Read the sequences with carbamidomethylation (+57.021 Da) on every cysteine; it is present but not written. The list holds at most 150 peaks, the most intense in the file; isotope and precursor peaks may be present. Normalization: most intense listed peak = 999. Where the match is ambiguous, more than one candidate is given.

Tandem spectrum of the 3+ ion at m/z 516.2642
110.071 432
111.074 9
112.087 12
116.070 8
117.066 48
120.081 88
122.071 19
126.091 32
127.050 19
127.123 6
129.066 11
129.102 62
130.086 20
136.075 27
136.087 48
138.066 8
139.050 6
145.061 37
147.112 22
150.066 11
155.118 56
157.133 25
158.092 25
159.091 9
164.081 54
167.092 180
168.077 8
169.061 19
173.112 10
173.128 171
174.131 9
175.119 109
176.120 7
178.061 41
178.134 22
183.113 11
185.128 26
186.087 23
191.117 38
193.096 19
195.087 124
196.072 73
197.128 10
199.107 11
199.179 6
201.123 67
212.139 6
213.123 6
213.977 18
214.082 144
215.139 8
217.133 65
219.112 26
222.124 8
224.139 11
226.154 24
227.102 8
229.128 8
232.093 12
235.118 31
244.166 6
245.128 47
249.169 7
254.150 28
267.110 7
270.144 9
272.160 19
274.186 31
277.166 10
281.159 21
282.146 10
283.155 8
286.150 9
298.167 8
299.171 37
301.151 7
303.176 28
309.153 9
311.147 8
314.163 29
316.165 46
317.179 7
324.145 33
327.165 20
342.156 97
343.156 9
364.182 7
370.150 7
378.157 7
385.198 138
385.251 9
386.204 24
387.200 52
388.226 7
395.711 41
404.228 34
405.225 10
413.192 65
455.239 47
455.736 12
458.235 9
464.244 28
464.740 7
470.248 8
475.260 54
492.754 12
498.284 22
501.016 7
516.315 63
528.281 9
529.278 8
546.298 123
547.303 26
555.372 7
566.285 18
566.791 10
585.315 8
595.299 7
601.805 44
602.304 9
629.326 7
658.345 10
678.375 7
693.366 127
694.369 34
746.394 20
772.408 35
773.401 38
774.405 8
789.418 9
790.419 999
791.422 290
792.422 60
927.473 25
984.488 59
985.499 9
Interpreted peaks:
110.071,imm. H
111.074,imm. H+i
112.087,imm. R-NH3
117.066,a2
120.081,imm. F
127.050,b2-H2O
129.066,internal GA
145.061,b2
157.133,internal LA-CO
158.092,y1-NH3
167.092,internal GH-CO
173.128,internal SL-CO
174.131,internal SL-CO+i
175.119,y1
176.120,y1+i
183.113,internal SL-H2O
185.128,internal LA
191.117,internal AF-CO
195.087,internal GH
201.123,internal SL
214.082,b3-H2O
217.133,internal PF-CO
219.112,internal AF
229.128,y2-NH3
232.093,b3
235.118,internal HP
245.128,internal PF
254.150,internal SLA-H2O
272.160,internal SLA
286.150,y3-NH3
301.151,internal AATG
303.176,y3
316.165,internal PFA
327.165,b4-H2O
342.156,internal FGH
343.156,internal FGH+i
387.200,y4-NH3
395.711,y8^2
404.228,y4
413.192,internal AFGH
455.239,y9-H2O^2
455.736,y9-H2O^2+i
458.235,y5-NH3
464.244,y9^2
475.260,y5
492.754,y10^2
528.281,y6-H2O
529.278,y6-NH3
546.298,y6
547.303,y6+i
566.285,y11^2
566.791,y11^2+i
601.805,y12^2
602.304,y12^2+i
658.345,y13^2
693.366,y7
694.369,y7+i
772.408,y8-H2O
773.401,y8-NH3
774.405,y8-NH3+i
790.419,y8
791.422,y8+i
792.422,y8+2i
927.473,y9
984.488,y10
985.499,y10+i
What it could be:
1. GSSLAFGHPFAATGAR	confident, 99%
Bonds covered: 13 of 15
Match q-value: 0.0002

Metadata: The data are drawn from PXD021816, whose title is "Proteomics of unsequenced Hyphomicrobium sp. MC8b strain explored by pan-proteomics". This one is from Hyphomicrobium sp. MC8b. Recorded for this sample: strain: MC8b; material: cells; medium: mineral minimal medium; time: exponential phase; genome: PRJEB40967. Protease for the digest: trypsin. MS instrument: Q Exactive HF.